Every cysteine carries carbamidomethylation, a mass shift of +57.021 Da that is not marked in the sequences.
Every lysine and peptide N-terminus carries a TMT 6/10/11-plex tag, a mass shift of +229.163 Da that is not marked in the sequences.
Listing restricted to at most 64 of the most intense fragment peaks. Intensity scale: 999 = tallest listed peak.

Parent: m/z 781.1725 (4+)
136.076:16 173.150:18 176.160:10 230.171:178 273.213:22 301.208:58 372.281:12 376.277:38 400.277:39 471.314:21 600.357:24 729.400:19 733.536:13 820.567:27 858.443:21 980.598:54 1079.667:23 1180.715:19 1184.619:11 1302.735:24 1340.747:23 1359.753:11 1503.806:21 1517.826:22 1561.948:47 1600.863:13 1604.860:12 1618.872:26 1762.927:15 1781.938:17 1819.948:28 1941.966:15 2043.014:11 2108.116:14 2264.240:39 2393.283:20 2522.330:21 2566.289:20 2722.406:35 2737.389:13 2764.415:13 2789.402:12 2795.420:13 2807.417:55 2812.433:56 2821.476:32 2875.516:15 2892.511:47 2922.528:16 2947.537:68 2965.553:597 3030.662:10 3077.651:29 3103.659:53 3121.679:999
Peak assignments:
- y1, 376.277
- y2, 733.536
- y3, 820.567
- y4, 980.598
- y5, 1079.667
- y6, 1180.715
- y7, 1340.747
- y8, 1503.806
- y9, 1604.860
- y11, 1762.927
- y12, 1819.948
- y14, 2264.240
- y15, 2393.283
- y16, 2522.330
- y18, 2722.406
- y19, 2821.476
- b1, 301.208
- b2, 400.277
- b3, 471.314
- b4, 600.357
- b5, 729.400
- b6, 858.443
- b8, 1302.735
- b9, 1359.753
- b11, 1517.826
- b12, 1618.872
- b13, 1781.938
- b14, 1941.966
- b15, 2043.014
- b12-H2O, 1600.863
- a1, 273.213
- a2, 372.281
- p, 3121.679
- imm(Y), 136.076
- intact tag, 230.171
Possible sequences:
#1 AVAEEESKGSATYCTVCSKK [confident]
Elemental formula: C122[13C]16H229N29[15N]4O43S2 | Theoretical neutral mass: 3120.6607 Da | Error: +0.1 ppm | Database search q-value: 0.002 | Source protein: Cytoplasmic 60S subunit biogenesis factor ZNF622 (ZNF622, Q969S3) | Position in protein: 56-75

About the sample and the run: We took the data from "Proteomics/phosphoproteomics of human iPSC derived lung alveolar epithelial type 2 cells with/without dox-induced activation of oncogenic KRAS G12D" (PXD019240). The biological material was derived from Homo sapiens. Sample details: strain: iPSC line with NKX2-1 GFP and SFTPC tdTomato reporters; material: iPSC-derived alveolar epithelial type 2 cells; genotype: doxycycline-inducible KRAS G12D in AAVS1; extract: whole proteome; tmt mix: doxycycline vs vehicle. Proteolysis was carried out with trypsin. Mass spectrometer: Q Exactive HF-X. Fragment m/z values are singly charged equivalents where a charge could be assigned, and as recorded otherwise.